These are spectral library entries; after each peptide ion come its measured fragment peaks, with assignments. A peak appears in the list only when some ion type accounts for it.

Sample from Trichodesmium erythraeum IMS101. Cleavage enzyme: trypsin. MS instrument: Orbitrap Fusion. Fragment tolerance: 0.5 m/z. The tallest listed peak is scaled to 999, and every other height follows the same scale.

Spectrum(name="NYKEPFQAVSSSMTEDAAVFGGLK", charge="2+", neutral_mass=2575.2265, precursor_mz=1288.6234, mass=np.array([250.1, 300.2, 317.2, 374.3, 406.2, 517.1, 518.2, 521.3, 535.2, 536.2, 602.3, 620.4, 691.3, 762.5, 763.5, 1006.5, 1107.7, 1325.6, 1499.6]), h=np.array([317, 136, 263, 395, 134, 189, 260, 429, 999, 219, 130, 247, 230, 303, 162, 174, 163, 177, 140]), annotation=["a2", "y3-NH3", "y3", "y4", "b3", "b4-H2O", "b4-NH3", "y5", "b4", "b4 isotope", "y6-H2O", "y6", "y7", "y8", "y8 isotope", "y10", "y11", "y13", "y15"])
ID confidence: firm, 99%

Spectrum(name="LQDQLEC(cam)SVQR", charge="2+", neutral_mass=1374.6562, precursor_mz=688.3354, mass=np.array([175.1, 225.1, 242.2, 286.2, 329.1, 357.2, 358.3, 402.2, 468.2, 472.2, 485.3, 489.3, 631.3, 649.3, 650.3, 760.4, 778.4, 779.4, 891.5, 892.5, 1002.5, 1003.4, 1019.5, 1020.5, 1055.5, 1116.5, 1117.6, 1134.5, 1135.6, 1245.6, 1246.6, 1262.6]), h=np.array([123, 182, 256, 81, 50, 203, 42, 91, 66, 39, 48, 186, 66, 322, 121, 119, 708, 226, 578, 149, 182, 54, 344, 146, 38, 52, 53, 999, 268, 113, 38, 40]), annotation=["y1", "b2-NH3", "b2", "y2-NH3", "a3", "b3", "b3 isotope", "y3", "b4-NH3", "y4-NH3", "b4", "y4", "y5-H2O", "y5", "y5 isotope", "y6-H2O", "y6", "y6 isotope", "y7", "y7 isotope", "y8-NH3", "y8-NH3 isotope", "y8", "y8 isotope", "b9-H2O", "y9-H2O", "y9-NH3", "y9", "y9 isotope", "y10-NH3", "y10-NH3 isotope", "y10"])
ID confidence: firm, 99%

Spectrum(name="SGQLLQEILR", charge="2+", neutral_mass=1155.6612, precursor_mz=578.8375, mass=np.array([145.1, 175.1, 245.1, 271.2, 273.1, 288.2, 358.2, 368.1, 386.2, 401.2, 402.3, 497.8, 512.3, 513.3, 530.3, 531.3, 641.4, 642.3, 658.4, 659.4, 754.4, 771.5, 867.5, 884.5, 1012.6]), h=np.array([92, 167, 41, 26, 358, 67, 52, 27, 119, 151, 43, 89, 34, 39, 208, 96, 142, 50, 729, 178, 57, 999, 31, 513, 32]), annotation=["b2", "y1", "a3", "y2-NH3", "b3", "y2", "a4", "b4-H2O", "b4", "y3", "y3 isotope", "y8-H2O++", "y4-H2O", "y4-NH3", "y4", "y4 isotope", "y5-NH3", "y5-NH3 isotope", "y5", "y5 isotope", "y6-NH3", "y6", "y7-NH3", "y7", "y8"])
ID confidence: firm, 99%